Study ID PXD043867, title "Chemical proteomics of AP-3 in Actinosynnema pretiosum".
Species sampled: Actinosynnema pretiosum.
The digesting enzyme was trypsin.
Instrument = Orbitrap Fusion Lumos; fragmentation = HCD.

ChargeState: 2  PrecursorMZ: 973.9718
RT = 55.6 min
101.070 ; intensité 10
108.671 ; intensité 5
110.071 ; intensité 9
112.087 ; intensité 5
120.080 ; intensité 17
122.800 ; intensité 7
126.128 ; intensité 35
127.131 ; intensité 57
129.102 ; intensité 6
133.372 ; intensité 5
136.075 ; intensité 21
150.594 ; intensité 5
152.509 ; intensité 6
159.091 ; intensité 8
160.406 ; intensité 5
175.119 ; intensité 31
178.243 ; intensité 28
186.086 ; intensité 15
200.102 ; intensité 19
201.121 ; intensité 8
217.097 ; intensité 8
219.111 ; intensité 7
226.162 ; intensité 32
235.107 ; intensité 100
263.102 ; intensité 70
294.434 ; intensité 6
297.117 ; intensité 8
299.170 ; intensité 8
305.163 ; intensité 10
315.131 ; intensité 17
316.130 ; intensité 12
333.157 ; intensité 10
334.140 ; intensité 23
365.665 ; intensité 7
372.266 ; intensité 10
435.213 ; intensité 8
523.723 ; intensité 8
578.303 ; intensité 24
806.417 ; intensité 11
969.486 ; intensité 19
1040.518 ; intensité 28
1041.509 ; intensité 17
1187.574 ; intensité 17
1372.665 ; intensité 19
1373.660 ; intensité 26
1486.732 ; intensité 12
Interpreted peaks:
- 101.070: Imm-Q
- 112.087: Imm-R-NH3
- 120.080: Imm-F
- 136.075: Imm-Y
- 175.119: y1
- 186.086: GQ internal
- 200.102: AQ internal
- 219.111: FA internal
- 235.107: a2
- 263.102: b2
- 297.117: ENA-H2O internal
- 299.170: QLG internal
- 305.163: y2-NH3
- 315.131: ENA internal
- 316.130: b3-H2O
- 333.157: GQF internal
- 334.140: b3
- 578.303: y5
- 806.417: y7
- 969.486: y8
- 1040.518: y9
- 1187.574: y10
- 1372.665: y12
- 1373.660: y12 iso1
Proposed sequence: DFAQLGQFAYVENAAFR (99%)
PTMs: none
Theoretical neutral mass: 1945.9323 Da
Precursor error: -1.7 ppm
Explained intensity: 64%
Protein's organism: Actinosynnema pretiosum
Precursor neutral mass: 1945.929 Da